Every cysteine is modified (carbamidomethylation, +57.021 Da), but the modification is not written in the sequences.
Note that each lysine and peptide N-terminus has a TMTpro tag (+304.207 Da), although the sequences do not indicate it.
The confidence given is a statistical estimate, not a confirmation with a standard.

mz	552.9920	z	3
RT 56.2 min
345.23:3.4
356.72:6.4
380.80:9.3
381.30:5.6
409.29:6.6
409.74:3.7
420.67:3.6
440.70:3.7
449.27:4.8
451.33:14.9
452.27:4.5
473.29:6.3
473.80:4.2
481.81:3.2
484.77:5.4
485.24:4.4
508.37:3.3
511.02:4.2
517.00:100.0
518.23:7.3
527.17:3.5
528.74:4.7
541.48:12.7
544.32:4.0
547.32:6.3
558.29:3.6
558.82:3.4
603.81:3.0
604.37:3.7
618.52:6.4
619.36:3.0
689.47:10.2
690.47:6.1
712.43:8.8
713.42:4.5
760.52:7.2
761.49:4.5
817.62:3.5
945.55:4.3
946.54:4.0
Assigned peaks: {"y(1)": 451.33, "y(3)": 712.43, "y(5)++": 449.27, "y(6)++": 484.77, "b(3)": 618.52, "b(4)": 689.47, "b(5)": 760.52, "b(5)++": 380.80, "b(6)": 817.62, "b(6)++": 409.29, "b(7)": 945.55, "b(7)++": 473.29, "b(9)++": 603.81, "y(1) iso1": 452.27, "b(3) iso1": 619.36, "y(3) iso1": 713.42, "b(5) iso1": 761.49}
Candidate sequences:
* TLVAAGQCTK, 0.99
Mods: only the fixed ones | Molecular formula: C59[13C]14H127N15[15N]4O21S | Theoretical neutral mass: 1655.9526 Da | Intensity explained: 34% | Cleavages seen: 6 of 9 | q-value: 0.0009 | Measured neutral mass: 1655.954 Da

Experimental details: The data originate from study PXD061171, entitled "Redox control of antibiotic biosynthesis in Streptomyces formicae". Organism: Streptomyces formicae. Sample details: material: whole-cell biomass; medium: SFM agar; time: 5 days growth. Enzymatic digestion was performed using trypsin. For these measurements the instrument was Orbitrap Eclipse and fragmentation was done by CID. Fragments were measured at unit resolution, so match them within 0.5 m/z.